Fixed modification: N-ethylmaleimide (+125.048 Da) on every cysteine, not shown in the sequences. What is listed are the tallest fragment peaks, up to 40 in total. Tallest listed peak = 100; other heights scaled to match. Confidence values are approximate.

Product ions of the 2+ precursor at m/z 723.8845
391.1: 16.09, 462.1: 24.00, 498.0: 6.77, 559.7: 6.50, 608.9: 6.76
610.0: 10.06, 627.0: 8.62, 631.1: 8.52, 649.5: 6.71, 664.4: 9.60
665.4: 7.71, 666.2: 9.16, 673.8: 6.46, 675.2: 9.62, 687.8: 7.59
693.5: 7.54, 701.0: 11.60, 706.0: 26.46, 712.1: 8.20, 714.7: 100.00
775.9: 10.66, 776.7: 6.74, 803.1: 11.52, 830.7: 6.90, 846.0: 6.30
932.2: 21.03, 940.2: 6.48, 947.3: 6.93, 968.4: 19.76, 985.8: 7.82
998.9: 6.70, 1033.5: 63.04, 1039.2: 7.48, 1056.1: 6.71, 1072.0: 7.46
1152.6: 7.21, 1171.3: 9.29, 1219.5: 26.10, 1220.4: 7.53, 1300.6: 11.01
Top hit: QVSVTEQNVALMK (confidence 99%)
Mods: none; Elemental formula: C61H107N17O21S; Monoisotopic mass: 1445.7548 Da; Measured neutral mass: 1445.754 Da; Order not shown by the fragments: Q1-V2, S3-V4, N8-V9, L11-K13
Annotation:
391.1: 16.09 = y3, 462.1: 24.00 = y4, 498.0: 6.77 = b5-17, 559.7: 6.50 = ?, 608.9: 6.76 = ?
610.0: 10.06 = ?, 627.0: 8.62 = ?, 631.1: 8.52 = ?, 649.5: 6.71 = ?, 664.4: 9.60 = ?
665.4: 7.71 = ?, 666.2: 9.16 = ?, 673.8: 6.46 = ?, 675.2: 9.62 = y6, 687.8: 7.59 = ?
693.5: 7.54 = ?, 701.0: 11.60 = ?, 706.0: 26.46 = ?, 712.1: 8.20 = ?, 714.7: 100.00 = parent-18^2
775.9: 10.66 = ?, 776.7: 6.74 = ?, 803.1: 11.52 = y7, 830.7: 6.90 = ?, 846.0: 6.30 = ?
932.2: 21.03 = y8, 940.2: 6.48 = ?, 947.3: 6.93 = ?, 968.4: 19.76 = b9-17, 985.8: 7.82 = ?
998.9: 6.70 = ?, 1033.5: 63.04 = y9, 1039.2: 7.48 = ?, 1056.1: 6.71 = ?, 1072.0: 7.46 = ?
1152.6: 7.21 = b11-17, 1171.3: 9.29 = ?, 1219.5: 26.10 = y11, 1220.4: 7.53 = y11+i, 1300.6: 11.01 = b12 or y12-18

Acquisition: Peptides were generated by digestion with trypsin. The measurements used Orbitrap Fusion Lumos as the mass spectrometer and CID for fragmentation. Fragments were measured at unit resolution, so match them within 0.5 m/z.